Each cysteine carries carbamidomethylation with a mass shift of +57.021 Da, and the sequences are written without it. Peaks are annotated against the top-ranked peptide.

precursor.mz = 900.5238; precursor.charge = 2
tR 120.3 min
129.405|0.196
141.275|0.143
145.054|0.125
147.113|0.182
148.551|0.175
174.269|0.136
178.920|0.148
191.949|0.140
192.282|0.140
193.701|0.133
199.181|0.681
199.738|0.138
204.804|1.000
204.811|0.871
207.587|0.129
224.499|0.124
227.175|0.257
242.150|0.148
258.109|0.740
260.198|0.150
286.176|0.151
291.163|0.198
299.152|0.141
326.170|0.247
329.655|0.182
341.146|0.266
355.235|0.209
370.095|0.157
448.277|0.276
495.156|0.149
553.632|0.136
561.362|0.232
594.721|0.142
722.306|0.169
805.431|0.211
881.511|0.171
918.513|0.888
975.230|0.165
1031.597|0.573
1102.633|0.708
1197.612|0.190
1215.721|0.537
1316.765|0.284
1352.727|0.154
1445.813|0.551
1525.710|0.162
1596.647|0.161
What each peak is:
147.11  y1
260.20  y2
448.28  y4
561.36  y5
805.43  y7
918.51  y8
1031.60  y9
1102.63  y10
1215.72  y11
1316.77  y12
1445.81  y13
227.18  b2
355.24  b3
199.18  a2
242.15  LQ internal
258.11  QE internal
286.18  TLA internal
Candidates, best first:
1) LLQETLALIEDLSTLK (confidence 99%)
PTMs: none; Theoretical neutral mass: 1799.0292 Da; Bonds covered: 12 of 15; Neutral mass: 1799.033 Da; Order not fixed by the main ion series: E10-D11, S13-T14

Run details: Protein cleavage by trypsin. Note that the instrument was Q Exactive.